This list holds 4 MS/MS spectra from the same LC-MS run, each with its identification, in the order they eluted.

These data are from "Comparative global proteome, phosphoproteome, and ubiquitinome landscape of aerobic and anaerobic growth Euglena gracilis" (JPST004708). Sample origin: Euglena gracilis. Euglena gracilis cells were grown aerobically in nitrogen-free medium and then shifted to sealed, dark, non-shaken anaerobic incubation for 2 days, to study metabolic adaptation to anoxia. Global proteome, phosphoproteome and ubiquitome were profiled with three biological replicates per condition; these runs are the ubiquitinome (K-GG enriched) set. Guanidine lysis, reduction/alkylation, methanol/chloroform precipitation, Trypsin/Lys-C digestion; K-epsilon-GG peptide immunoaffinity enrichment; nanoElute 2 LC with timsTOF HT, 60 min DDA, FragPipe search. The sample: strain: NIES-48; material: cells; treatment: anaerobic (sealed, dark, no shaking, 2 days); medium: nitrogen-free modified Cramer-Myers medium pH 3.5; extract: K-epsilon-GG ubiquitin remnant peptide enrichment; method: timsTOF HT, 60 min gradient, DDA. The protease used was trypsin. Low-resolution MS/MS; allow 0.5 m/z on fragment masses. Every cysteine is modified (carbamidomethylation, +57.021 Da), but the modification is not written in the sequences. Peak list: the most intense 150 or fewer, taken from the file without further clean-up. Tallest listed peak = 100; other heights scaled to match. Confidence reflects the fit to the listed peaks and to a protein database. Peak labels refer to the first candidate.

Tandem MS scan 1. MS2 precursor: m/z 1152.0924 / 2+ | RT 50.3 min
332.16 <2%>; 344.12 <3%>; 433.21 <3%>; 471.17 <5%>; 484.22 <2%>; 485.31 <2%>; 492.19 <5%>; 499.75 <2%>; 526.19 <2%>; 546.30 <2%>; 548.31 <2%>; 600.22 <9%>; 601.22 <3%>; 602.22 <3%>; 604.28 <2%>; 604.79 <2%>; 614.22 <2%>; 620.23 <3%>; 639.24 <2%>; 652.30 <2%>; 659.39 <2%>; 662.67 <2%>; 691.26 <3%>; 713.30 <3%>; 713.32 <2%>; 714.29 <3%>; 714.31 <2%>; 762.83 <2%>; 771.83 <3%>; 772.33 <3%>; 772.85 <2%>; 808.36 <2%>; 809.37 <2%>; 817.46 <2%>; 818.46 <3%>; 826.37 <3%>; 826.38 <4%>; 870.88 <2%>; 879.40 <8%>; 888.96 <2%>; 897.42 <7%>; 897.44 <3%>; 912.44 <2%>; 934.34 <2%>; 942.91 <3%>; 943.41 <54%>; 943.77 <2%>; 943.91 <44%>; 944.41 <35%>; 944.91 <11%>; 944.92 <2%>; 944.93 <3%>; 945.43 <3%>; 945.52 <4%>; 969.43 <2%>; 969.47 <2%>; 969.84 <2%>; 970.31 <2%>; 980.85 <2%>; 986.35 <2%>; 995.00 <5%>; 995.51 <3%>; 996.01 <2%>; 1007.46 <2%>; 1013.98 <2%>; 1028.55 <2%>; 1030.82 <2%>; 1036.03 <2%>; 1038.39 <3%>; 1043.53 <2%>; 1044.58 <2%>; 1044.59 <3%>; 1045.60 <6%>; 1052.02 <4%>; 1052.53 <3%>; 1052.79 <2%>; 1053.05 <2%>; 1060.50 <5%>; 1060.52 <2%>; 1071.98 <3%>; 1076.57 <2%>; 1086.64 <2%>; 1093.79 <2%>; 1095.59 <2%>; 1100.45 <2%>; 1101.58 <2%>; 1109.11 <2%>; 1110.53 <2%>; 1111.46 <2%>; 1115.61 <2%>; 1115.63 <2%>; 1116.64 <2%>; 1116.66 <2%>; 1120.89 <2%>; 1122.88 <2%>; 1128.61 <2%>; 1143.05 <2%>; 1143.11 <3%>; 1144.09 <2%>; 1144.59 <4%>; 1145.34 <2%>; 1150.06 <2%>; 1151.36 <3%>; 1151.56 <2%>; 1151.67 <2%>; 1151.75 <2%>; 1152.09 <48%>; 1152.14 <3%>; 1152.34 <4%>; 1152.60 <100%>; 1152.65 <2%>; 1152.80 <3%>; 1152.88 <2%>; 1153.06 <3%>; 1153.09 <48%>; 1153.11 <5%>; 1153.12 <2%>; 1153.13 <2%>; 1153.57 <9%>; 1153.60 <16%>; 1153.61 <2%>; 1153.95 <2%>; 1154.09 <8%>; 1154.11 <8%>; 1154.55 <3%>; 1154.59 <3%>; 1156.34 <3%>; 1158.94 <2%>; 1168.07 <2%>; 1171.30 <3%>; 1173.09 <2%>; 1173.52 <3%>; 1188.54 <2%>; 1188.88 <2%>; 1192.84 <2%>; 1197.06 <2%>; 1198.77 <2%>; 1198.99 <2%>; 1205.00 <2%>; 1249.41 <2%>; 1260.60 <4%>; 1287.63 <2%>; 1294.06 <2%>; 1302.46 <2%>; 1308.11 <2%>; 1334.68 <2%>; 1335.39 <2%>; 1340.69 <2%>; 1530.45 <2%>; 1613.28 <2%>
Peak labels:
y3 332.16
y4 433.21
y5 546.30
y6 659.39
y8 817.46
y9 945.52
y10 1044.59
y11 1115.63
y20^2+ 995.00
b8 826.38
b9 897.42
b10 1060.50
b12 1188.54
b6-NH3 639.24
b8-H2O 808.36
b9-H2O 879.40
b11-NH3 1100.45
b14-H2O 1340.69
b11-NH3 13C 1101.58
Possible sequences:
#1 SINPDEAVAYGAAVQASILTGQK	probable, 90%
Bonds covered: 12 of 22
Order taken from the database: S1-N3, P4-V8, G11-A12, A16-S17, G21-K23

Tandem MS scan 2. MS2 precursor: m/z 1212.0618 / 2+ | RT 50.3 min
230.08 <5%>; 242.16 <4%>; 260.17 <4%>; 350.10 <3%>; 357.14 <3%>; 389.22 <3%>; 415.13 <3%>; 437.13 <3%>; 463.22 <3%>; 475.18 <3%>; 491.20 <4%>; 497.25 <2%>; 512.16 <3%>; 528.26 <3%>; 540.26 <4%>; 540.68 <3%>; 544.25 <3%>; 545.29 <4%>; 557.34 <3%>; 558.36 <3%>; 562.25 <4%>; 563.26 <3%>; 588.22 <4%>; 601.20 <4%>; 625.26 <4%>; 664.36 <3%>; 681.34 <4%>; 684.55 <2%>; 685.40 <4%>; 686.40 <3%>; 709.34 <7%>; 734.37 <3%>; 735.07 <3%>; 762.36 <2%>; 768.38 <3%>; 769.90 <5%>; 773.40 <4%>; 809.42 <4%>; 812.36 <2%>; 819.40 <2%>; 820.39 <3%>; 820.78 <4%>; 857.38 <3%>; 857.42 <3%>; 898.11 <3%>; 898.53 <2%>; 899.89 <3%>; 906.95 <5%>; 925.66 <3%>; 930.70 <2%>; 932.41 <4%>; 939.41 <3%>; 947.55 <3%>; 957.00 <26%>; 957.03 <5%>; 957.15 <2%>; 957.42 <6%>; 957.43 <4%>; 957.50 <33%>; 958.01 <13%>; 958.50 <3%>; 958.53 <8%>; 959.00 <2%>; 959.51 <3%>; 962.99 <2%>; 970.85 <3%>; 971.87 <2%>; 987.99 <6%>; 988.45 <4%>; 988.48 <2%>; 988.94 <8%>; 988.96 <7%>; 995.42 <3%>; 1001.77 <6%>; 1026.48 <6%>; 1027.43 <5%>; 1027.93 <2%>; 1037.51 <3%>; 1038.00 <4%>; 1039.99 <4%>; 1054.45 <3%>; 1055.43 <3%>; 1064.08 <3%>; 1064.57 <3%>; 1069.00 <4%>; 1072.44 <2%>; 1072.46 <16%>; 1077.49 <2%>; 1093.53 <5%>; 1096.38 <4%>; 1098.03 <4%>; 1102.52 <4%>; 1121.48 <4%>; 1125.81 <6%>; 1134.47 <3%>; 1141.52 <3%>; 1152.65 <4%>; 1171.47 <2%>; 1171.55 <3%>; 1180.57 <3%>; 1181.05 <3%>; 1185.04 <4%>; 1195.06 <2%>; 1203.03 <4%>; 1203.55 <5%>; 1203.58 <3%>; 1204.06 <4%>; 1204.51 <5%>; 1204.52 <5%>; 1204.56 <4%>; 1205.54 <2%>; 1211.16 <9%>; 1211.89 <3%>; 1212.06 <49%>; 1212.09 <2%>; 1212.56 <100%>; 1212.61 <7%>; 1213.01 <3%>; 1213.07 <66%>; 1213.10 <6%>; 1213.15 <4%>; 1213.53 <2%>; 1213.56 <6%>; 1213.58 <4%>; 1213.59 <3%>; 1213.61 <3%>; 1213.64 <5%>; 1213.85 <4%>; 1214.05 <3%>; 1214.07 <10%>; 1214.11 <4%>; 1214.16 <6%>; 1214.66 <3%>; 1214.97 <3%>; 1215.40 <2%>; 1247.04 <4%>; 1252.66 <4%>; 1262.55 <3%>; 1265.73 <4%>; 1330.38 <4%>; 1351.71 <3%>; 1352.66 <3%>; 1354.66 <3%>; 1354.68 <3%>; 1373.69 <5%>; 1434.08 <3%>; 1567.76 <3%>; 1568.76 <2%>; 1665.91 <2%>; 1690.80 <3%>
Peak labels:
y2 260.17
y6 734.37
y8 1026.48
y9 1141.52
y11 1351.71
y13 1567.76
y16^2+ 987.99
y17^2+ 1037.51
b3 350.10
b5 562.25
b6 709.34
b8 957.50
b9 1072.46
y2-H2O 242.16
b5-H2O 544.25
b8-H2O 939.41
b9-H2O 1054.45
a6 681.34
parent-H2O^2+ 1203.03
y8 13C 1027.43
y11 13C 1352.66
y13 13C 1568.76
Possible sequences:
#1 GYEVLFM[+15.9949]TDPIDEYAM[+15.9949]QQLK	probable, 90%
Bonds covered: 11 of 19
Order taken from the database: G1-E3, P10-I11, E13-Y14, A15-Q18, L19-K20

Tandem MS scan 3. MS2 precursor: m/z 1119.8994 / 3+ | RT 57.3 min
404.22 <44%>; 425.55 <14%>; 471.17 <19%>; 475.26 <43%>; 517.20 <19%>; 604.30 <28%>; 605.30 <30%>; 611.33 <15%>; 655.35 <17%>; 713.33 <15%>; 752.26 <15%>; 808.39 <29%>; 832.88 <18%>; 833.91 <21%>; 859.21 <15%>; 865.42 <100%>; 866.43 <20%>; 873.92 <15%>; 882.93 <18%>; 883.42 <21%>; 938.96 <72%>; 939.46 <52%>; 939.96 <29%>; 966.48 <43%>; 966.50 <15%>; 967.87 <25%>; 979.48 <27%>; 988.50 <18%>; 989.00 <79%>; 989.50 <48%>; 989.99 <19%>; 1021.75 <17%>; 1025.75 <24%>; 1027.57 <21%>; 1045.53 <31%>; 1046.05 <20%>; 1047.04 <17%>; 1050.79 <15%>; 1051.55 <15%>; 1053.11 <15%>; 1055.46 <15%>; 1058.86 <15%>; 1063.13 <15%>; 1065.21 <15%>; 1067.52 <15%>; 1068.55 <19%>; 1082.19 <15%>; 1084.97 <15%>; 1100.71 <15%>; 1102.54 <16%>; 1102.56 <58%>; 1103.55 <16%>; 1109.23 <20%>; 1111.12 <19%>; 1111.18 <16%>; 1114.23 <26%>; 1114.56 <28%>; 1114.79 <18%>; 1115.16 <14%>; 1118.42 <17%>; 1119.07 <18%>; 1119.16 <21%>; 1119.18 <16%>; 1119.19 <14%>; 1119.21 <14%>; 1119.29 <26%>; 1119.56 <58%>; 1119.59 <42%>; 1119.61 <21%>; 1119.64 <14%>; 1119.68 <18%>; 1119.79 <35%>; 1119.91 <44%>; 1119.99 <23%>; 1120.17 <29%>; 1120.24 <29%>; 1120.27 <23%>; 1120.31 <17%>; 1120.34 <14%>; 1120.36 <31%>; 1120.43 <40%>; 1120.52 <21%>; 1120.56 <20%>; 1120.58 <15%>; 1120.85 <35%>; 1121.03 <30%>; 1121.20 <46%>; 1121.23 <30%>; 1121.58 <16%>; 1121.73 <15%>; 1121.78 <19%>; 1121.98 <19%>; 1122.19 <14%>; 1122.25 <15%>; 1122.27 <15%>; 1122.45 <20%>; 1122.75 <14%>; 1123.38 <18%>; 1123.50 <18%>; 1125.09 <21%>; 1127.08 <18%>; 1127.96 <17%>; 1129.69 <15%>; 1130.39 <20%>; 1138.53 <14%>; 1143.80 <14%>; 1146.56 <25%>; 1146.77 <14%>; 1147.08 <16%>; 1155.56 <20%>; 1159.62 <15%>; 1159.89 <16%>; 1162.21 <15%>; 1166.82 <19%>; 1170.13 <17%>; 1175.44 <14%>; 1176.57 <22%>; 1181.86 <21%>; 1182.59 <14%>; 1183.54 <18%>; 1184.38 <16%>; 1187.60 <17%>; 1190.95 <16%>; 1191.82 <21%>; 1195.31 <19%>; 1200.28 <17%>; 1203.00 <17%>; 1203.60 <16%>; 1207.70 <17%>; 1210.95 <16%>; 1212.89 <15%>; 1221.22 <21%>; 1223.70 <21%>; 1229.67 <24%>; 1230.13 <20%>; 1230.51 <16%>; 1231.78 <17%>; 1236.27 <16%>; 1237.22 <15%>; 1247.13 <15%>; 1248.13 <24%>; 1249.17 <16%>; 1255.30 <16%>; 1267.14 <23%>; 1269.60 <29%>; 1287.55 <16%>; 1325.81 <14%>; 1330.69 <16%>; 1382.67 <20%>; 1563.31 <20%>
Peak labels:
y4 404.22
y5 475.26
y6 604.30
y8 808.39
y9 865.42
y10 966.48
y11 1067.52
y13 1269.60
y14 1382.67
b11^2+ 605.30
b16^2+ 832.88
b18^2+ 938.96
b19^2+ 989.00
b20^2+ 1045.53
b21^2+ 1102.56
b24^2+ 1247.13
y18^2+ or b17^2+ 882.93
y9 13C 866.43
Possible sequences:
#1 DFIKNMITGTSQADAAVLVIDSTTGGFEAGISK	secure, 99%
Bonds covered: 13 of 32
Order taken from the database: D1-S11, Q12-A16, V17-L18, G26-F27, G30-K33

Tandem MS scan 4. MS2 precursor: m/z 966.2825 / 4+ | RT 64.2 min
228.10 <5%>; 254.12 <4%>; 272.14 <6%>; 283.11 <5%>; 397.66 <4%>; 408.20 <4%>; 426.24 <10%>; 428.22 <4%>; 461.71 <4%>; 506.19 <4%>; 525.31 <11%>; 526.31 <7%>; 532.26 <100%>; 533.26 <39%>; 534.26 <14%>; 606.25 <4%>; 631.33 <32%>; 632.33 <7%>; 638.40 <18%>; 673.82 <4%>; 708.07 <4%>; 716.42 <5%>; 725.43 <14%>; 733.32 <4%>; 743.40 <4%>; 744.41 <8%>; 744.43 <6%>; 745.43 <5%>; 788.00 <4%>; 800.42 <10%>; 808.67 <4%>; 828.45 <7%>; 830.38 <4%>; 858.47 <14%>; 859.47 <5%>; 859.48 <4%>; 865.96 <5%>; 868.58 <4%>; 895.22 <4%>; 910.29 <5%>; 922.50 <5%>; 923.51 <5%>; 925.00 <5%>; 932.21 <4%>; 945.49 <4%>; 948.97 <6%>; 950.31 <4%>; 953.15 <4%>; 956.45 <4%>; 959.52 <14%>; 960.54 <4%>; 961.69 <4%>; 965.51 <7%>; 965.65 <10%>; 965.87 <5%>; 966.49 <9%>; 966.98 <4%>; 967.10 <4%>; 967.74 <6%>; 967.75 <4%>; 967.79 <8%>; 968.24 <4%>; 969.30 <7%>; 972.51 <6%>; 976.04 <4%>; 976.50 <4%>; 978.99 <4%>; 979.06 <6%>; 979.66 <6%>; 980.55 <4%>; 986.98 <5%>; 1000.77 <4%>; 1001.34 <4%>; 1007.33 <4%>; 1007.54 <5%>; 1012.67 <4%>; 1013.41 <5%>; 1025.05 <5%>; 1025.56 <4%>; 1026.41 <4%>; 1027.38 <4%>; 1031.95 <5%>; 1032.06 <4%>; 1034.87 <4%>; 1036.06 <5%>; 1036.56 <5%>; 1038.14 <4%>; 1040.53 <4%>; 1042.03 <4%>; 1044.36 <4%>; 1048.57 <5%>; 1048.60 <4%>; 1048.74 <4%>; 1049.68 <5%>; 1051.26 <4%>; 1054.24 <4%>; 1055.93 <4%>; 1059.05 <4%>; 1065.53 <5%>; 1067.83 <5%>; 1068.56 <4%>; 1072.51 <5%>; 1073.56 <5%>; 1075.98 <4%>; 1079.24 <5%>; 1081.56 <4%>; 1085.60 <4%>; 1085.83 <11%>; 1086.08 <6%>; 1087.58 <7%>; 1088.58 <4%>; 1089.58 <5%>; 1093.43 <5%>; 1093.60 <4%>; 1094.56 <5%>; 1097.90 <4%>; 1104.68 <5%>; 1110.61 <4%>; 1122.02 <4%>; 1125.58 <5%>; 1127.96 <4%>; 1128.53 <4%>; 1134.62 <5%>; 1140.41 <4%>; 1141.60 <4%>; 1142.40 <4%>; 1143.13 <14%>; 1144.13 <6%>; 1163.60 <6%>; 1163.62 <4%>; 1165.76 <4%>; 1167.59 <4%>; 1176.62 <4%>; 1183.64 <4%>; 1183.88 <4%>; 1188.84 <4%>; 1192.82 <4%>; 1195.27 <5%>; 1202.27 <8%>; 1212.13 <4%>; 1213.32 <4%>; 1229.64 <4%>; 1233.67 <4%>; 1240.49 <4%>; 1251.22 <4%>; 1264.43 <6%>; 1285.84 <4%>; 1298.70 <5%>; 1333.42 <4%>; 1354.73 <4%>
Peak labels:
y2 272.14
y4 532.26
y5 631.33
y6 744.41
y7 858.47
y8 959.52
y9 1087.58
b4 426.24
b5 525.31
b6 638.40
b7 725.43
b21^2+ 1085.83
b22^2+ 1143.13
y4 13C 533.26
y5 13C 632.33
y7 13C 859.47
y8 13C 960.54
y9 13C 1088.58
Possible sequences:
#1 LIAQVISSLTASLRFDGALNVDITEFQTNLVPYPR	secure, 99%
Bonds covered: 13 of 34
Order taken from the database: L1-Q4, S8-V21, I23-F26, P32-Y33, P34-R35